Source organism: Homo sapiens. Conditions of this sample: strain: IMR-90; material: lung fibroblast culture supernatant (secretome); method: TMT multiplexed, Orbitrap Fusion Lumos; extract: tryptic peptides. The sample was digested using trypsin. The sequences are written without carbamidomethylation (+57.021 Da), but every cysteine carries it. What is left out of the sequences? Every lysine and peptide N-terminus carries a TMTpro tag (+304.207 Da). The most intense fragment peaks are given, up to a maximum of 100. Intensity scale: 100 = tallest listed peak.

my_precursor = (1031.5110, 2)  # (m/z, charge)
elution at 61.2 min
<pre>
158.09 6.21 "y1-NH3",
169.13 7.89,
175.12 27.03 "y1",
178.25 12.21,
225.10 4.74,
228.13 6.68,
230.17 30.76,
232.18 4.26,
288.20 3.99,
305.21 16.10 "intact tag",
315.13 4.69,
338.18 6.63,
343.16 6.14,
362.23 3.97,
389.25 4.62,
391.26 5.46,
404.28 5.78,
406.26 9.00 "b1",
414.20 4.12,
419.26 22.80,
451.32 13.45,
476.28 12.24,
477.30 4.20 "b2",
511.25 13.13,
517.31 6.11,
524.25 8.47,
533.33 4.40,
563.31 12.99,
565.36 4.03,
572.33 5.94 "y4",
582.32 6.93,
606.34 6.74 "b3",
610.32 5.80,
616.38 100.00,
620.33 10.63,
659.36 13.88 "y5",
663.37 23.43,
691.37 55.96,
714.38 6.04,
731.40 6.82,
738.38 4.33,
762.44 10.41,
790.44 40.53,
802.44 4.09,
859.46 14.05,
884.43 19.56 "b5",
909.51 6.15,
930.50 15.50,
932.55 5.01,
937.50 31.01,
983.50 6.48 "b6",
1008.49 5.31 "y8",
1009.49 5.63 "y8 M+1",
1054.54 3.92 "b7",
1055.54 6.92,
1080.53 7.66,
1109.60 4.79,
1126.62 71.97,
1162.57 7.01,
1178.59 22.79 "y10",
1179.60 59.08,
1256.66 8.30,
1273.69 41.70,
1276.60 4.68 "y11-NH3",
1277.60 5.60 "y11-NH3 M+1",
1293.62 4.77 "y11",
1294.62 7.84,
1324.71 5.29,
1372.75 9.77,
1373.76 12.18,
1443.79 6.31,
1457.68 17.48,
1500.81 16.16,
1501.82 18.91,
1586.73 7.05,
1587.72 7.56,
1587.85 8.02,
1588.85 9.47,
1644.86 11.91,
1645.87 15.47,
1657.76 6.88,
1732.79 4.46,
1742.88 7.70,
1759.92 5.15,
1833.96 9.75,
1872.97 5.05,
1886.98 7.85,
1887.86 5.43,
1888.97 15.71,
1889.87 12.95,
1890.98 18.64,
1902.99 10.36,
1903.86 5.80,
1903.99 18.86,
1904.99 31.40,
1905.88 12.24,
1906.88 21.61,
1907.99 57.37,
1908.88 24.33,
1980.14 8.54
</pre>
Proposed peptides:
#1 TAEYDVAYGESHLFR	0.90
Modifications: only the fixed ones | Molecular formula: C87[13C]7H137N21[15N]2O29 | Calculated mass: 2061.0128 Da | Mass error: -2.6 ppm | Explained intensity: 12% | Cleavages seen: 10 of 14 | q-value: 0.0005 | Taxon: Homo sapiens | Measured neutral mass: 2061.007 Da